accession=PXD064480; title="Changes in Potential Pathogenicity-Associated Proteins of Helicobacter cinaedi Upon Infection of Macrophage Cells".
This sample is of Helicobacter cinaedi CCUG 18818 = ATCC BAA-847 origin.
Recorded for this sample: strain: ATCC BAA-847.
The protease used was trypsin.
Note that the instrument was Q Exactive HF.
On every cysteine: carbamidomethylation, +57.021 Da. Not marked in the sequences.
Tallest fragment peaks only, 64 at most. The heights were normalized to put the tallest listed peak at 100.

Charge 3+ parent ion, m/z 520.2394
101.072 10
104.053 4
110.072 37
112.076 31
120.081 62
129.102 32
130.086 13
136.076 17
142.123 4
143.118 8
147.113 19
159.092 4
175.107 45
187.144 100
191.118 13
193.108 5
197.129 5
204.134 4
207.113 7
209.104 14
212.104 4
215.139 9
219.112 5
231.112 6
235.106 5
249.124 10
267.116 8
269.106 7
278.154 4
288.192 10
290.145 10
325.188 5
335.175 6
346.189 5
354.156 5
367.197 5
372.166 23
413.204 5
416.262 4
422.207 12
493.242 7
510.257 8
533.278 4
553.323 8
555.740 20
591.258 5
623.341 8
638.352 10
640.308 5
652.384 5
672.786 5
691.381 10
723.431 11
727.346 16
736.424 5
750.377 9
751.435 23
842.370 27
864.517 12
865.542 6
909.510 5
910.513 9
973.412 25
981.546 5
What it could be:
1. TLYAHMN[+0.9840]SFASGMK | high
Elemental formula: C68H103N17O21S2
Explained intensity: 61%
Bonds covered: 12 of 13
Observed mass: 1557.696 Da
Peaks accounted for: 104.053 is immonium M, 110.072 is immonium H, 120.081 is immonium F, 129.102 is y1-H2O, 130.086 is y1-NH3, 136.076 is immonium Y, 147.113 is y1, 187.144 is a2, 191.118 is int. FA-CO, 197.129 is b2-H2O, 207.113 is int. YA-CO, 209.104 is int. AH, 215.139 is b2, 219.112 is int. FA, 235.106 is int. YA, 269.106 is int. HM, 278.154 is y2, 335.175 is y3, 372.166 is int. YAH, 422.207 is y4, 493.242 is y5, 555.740 is y10^2, 591.258 is y11^2, 640.308 is y6, 672.786 is y12^2, 727.346 is y7, 842.370 is y8, 973.412 is y9